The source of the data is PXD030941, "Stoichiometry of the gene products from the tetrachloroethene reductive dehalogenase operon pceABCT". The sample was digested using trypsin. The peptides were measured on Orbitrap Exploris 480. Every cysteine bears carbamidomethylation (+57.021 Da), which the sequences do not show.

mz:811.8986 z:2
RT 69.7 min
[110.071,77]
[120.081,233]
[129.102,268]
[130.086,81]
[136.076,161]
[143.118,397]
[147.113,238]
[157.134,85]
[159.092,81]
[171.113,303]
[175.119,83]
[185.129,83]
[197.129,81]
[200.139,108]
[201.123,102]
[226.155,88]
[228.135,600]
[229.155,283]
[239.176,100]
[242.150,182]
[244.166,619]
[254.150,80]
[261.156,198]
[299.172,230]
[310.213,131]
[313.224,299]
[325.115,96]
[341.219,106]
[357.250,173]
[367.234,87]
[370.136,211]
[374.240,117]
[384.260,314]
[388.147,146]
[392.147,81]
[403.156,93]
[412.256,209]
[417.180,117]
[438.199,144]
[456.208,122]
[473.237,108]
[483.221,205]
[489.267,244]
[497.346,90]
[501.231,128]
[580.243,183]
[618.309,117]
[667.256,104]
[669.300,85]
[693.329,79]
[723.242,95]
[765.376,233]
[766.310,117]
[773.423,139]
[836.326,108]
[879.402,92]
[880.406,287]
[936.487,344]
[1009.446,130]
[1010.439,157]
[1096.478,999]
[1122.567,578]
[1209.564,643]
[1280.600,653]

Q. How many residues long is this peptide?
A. Length: 14 residues.

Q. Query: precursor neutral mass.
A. 1621.783 Da; that is (m/z − 1.00728) times 2.

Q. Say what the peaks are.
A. 244.166 -> y2 | 1122.567 -> y9 | 936.487 -> y8 | 129.102 -> y1-H2O | 147.113 -> y1 | 370.136 -> b4-H2O | 483.221 -> b5-H2O | 357.250 -> y3 | 136.076 -> Y immonium | 388.147 -> b4 | 773.423 -> y7 | 310.213 -> int. VIP | 501.231 -> b5 | 417.180 -> int. DAMV | 473.237 -> a5 | 226.155 -> y2-H2O | 669.300 -> b6-H2O | 130.086 -> y1-NH3 | 159.092 -> W immonium

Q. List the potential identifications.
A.
1. EGSNIWYDAMVIPK | 99%

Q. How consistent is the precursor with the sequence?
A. Theory gives m/z 811.8978; the error is then +1.0 ppm.

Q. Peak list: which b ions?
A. b4 and b5.

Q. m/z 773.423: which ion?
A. That's y7 at m/z 773.423, in other words the last 7 residues (DAMVIPK), charge 1+.